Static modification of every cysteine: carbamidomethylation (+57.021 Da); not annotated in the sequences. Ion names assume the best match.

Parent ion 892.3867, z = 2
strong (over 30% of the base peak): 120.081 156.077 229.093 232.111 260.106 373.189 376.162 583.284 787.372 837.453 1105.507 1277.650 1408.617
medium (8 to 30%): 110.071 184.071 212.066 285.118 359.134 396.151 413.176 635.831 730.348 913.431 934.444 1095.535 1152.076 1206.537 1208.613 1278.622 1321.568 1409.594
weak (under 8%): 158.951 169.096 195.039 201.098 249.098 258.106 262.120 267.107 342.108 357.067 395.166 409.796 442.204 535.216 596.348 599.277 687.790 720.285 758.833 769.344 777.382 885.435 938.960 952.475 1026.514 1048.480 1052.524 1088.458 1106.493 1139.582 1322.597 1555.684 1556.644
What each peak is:
immonium H: 110.07
immonium F: 120.08
y1: 156.08
a2: 201.10
b2-NH3: 212.07
b2: 229.09
int. QE: 258.11
int. NF: 262.12
y2-H2O: 267.11
y2: 285.12
b3-NH3: 359.13
b3: 376.16
y3-H2O: 395.17
y3-NH3: 396.15
y3: 413.18
y5: 583.28
y6: 730.35
y14-H2O 2+: 769.34
y7: 787.37
y8: 934.44
y9: 1048.48
y10: 1105.51
y11: 1206.54
y12: 1321.57
y13: 1408.62
y14: 1555.68
ID: NNFSDTGNFGFGIQEH (0.99)
Elemental formula: C78H106N22O27 | Calculated mass: 1782.7598 Da | Precursor error: -0.5 ppm | Bond coverage: 13 of 15

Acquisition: Species of origin: Homo sapiens. The spectra were recorded with HCD fragmentation.